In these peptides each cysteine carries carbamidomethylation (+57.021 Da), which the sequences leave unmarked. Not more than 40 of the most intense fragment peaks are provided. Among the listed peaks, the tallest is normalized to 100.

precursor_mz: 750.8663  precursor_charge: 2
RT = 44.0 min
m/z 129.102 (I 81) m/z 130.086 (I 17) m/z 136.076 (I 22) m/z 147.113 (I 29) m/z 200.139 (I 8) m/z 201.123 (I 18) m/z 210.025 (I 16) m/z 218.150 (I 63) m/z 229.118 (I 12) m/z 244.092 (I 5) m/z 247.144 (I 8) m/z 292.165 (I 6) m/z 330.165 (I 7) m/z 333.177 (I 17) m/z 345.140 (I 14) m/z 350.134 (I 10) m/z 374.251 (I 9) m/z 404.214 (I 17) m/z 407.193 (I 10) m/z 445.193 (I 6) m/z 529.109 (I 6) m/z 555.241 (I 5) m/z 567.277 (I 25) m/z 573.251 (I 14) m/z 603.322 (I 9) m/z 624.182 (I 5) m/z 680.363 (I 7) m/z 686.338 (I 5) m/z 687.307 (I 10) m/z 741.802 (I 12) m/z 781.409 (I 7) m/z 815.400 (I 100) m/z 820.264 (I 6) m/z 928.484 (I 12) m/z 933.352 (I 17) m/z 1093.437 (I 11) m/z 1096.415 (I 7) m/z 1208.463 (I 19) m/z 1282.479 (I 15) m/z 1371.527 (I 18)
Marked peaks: 147.11 -> y1 +K; 374.25 -> y3 +AR; 603.32 -> y5 +ND; 815.40 -> y7 +PD; 928.48 -> y8 +I; 229.12 -> b2 +DL; 330.17 -> b3 +T; 445.19 -> b4 +D; 573.25 -> b5 +Q; 686.34 -> b6 +I; 129.10 -> y1-H2O; 130.09 -> y1-NH3; 555.24 -> b5-H2O; 201.12 -> a2; 345.14 -> internal-TDQ
Ranked matches:
* DLTDQIPDNDARK: very strong
Modified residues: none
Formula: C61H101N19O25
Calculated monoisotopic mass: 1499.7216 Da
Intensity explained: 49%
Protein match: Putative SusD/RagB family protein (PBR_2392, D8DUB6)
Protein positions: 305-317
Observed mass: 1499.718 Da

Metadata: The sample was sourced from Segatella baroniae B14. Peptides were generated by digestion with trypsin. Recorded with HCD fragmentation (instrument: Q Exactive HF).